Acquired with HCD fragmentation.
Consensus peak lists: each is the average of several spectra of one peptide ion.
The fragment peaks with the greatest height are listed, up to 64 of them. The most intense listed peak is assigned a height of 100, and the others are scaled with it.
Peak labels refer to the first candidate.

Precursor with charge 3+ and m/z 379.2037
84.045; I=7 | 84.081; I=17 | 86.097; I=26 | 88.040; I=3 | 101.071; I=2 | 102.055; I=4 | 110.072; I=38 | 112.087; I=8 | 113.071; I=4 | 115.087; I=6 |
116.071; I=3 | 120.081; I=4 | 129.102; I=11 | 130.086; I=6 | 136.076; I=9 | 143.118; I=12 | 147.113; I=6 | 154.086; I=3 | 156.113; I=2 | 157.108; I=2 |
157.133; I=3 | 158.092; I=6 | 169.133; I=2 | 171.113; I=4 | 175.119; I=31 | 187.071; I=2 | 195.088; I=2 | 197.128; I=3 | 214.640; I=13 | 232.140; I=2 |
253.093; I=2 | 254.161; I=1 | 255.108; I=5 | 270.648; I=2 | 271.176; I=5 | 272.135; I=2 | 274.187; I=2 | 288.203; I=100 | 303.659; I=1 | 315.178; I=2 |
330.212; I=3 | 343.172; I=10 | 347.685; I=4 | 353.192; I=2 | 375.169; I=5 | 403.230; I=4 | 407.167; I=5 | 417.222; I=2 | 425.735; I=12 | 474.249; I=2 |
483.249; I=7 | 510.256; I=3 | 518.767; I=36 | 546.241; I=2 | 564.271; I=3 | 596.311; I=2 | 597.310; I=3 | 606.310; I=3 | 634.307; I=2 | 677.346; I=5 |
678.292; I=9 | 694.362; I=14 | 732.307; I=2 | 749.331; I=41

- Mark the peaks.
  175.119 (y1) | 288.203 (y2) | 403.230 (y3) | 270.648 (y4++) | 597.310 (y5) | 694.362 (y6) | 347.685 (y6++) | 425.735 (y7++) | 483.249 (y8++) | 518.767 (y9++) | 171.113 (b2) | 596.311 (b6) | 157.108 (y1-H2O) | 158.092 (y1-NH3) | 271.176 (y2-NH3) | 417.222 (y7-NH3++) | 510.256 (y9-NH3++) | 143.118 (a2) | 187.071 (internal AD) | 195.088 (internal GH) | 253.093 (internal HD) | 254.161 (internal RP) | 272.135 (internal DR) | 343.172 (internal ADR) | 407.167 (internal PGHD) | 86.097 (imm. L/I) | 88.040 (imm. D) | 110.072 (imm. H) | 112.087 (imm. R-NH3)

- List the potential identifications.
  VADRPGHDLR (prob. 0.99)